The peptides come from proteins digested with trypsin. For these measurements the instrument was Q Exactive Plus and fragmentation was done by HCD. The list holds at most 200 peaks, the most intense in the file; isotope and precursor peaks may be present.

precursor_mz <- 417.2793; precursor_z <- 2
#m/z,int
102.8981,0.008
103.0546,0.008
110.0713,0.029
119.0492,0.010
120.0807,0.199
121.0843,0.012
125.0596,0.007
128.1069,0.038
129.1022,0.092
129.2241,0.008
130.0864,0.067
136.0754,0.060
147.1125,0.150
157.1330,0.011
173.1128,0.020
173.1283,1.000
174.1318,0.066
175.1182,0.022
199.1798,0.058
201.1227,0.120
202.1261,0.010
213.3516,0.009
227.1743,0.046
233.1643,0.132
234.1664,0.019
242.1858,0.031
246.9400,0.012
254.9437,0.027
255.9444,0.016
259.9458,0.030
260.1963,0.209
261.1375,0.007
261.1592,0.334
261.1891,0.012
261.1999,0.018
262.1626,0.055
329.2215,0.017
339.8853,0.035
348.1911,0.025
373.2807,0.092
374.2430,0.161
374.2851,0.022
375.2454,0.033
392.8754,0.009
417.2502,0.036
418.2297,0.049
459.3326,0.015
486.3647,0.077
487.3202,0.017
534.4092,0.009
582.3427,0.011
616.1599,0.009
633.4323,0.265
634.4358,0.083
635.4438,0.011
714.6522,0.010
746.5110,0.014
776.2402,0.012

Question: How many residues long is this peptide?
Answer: The peptide is 7 residues long.

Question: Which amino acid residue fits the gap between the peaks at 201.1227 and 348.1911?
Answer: They sit 147.0684 apart, and that matches phenylalanine (F) (residue mass 147.0684).

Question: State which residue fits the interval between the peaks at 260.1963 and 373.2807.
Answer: Difference 113.0844, in line with leucine or isoleucine (L/I) (residue mass 113.0841).

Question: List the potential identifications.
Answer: SLFLIIK 95%

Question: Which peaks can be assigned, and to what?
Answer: 120.0807 is immonium F, 121.0843 is immonium F 13C, 129.1022 is y1-H2O, 130.0864 is y1-NH3, 147.1125 is y1, 173.1283 is a2, 174.1318 is a2 13C, 199.1798 is int. LI-CO, 201.1227 is b2, 202.1261 is b2 13C, 227.1743 is int. LI, 233.1643 is int. LF-CO, 234.1664 is int. LF-CO 13C, 242.1858 is y2-H2O, 260.1963 is y2, 261.1592 is int. LF, 262.1626 is int. LF 13C, 348.1911 is b3, 373.2807 is y3, 374.2430 is int. LFL, 374.2851 is y3 13C, 375.2454 is int. LFL 13C, 486.3647 is y4, 633.4323 is y5, 634.4358 is y5 13C, 635.4438 is y5 13C2, 746.5110 is y6

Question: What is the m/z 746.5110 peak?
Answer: The signal at m/z 746.5110 corresponds to y6, namely the last 6 residues (LFLIIK), charge 1+.

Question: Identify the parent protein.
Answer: Proteasome activator complex subunit 4 (PSME4, Q14997), residues 889 to 895 (other genes whose proteins hold it: 1).

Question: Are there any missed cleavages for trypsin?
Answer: None present.